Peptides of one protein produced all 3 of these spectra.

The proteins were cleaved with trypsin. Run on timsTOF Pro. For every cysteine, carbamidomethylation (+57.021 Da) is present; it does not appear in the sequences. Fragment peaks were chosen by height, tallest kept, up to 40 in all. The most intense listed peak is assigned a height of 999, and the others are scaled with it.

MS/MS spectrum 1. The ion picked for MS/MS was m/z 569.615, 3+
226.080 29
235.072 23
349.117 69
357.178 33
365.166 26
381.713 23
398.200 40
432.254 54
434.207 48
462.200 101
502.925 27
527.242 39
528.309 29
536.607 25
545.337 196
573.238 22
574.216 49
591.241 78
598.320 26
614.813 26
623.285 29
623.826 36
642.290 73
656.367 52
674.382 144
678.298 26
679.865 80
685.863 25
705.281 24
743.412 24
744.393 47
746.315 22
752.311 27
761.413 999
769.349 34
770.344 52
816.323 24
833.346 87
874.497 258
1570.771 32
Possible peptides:
#1 M[+15.9949]SNLENQISEIEKR (high)
Peak assignments: 761.413 y6, 874.497 y7, 545.337 y4, 674.382 y5, 462.200 b4, 833.346 b7, 679.865 y11(2+), 591.241 b5, 349.117 b3, 432.254 y3, 656.367 y5-H2O, 574.216 b5-NH3, 434.207 a4, 744.393 y6-NH3, 398.200 b4-CH4SO, 527.242 b5-CH4SO, 769.349 b7-CH4SO, 357.178 int NLE, 528.309 y4-NH3, 614.813 y10-NH3(2+), 705.281 b6, 816.323 b7-NH3, 235.072 b2, 573.238 b5-H2O

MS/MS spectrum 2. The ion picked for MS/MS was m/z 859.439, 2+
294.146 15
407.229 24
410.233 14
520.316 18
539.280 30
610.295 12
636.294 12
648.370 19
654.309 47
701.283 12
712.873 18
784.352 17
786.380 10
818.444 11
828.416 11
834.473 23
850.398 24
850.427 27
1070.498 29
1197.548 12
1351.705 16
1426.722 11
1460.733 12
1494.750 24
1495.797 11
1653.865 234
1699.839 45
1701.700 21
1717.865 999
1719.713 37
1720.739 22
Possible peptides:
#1 [-17.0265]-QLKGEDETSVQLIM[+15.9949]K (high)
Peak assignments: 1717.865 precursor, 654.309 b6, 539.280 b5, 1070.498 b10, 850.427 precursor-H2O(2+), 407.229 y3, 834.473 y7, 648.370 y5, 520.316 y4, 712.873 b13(2+), 294.146 y2, 410.233 b4, 636.294 b6-H2O, 786.380 b14(2+)

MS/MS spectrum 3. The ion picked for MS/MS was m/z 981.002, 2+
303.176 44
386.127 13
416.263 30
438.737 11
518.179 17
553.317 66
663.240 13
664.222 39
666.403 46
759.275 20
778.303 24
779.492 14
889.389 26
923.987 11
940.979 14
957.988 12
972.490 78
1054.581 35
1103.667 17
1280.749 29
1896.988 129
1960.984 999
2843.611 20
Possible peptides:
#1 DSNNSYLIM[+15.9949]QILHLQR (high)
Peak assignments: 1960.984 precursor, 972.490 precursor-NH3(2+), 553.317 y4, 666.403 y5, 303.176 y2, 664.222 b6-NH3, 1054.581 y8, 416.263 y3, 1280.749 y10, 889.389 b8-H2O, 518.179 b5, 1103.667 y9-CH4SO, 779.492 y6, 663.240 b6-H2O

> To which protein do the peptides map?
Leucine-rich repeat-containing protein DDB_G0290503 isoform X1 (LOC106569441, A0ABM3CUI0, Salmo salar).